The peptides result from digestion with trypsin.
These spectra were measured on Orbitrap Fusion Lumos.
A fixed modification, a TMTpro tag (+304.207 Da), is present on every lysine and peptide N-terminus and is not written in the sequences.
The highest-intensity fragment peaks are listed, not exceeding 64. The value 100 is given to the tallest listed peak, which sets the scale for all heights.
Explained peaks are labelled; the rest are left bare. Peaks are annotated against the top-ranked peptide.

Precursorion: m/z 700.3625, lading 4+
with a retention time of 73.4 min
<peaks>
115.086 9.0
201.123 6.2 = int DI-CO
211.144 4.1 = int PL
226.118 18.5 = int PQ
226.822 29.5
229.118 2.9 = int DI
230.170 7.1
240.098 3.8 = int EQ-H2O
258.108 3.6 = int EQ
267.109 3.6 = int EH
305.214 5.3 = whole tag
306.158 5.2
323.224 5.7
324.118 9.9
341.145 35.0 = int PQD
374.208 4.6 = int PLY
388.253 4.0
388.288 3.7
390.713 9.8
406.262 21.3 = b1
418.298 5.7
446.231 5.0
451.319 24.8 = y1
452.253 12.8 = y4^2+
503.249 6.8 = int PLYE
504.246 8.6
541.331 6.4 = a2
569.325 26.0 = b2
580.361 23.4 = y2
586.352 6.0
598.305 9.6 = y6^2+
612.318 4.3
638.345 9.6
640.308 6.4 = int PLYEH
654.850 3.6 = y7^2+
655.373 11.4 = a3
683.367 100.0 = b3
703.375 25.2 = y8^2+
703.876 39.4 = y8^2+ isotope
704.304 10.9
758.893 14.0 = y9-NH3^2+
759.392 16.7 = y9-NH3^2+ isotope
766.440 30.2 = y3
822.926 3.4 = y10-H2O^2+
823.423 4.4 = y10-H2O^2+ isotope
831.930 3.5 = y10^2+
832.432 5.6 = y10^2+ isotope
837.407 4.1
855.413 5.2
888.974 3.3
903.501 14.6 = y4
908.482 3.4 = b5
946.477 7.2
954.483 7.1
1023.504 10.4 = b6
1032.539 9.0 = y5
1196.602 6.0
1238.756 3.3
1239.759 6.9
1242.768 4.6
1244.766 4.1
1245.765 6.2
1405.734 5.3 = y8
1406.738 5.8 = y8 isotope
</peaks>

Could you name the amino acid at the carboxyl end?
Lysine, written K.

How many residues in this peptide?
17 residues in total.

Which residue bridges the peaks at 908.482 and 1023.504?
The residue matching the gap of 115.022 is aspartate (D), residue mass 115.027.

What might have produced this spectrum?
TYNPQDIEQPLYEHWEK
Posterior probability: 0.99

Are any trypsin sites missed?
Zero missed sites.

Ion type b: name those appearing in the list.
b1, b2, b3, b5 and b6.

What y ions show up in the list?
y1, y2, y3, y4, y5, y6, y7, y8 and y10.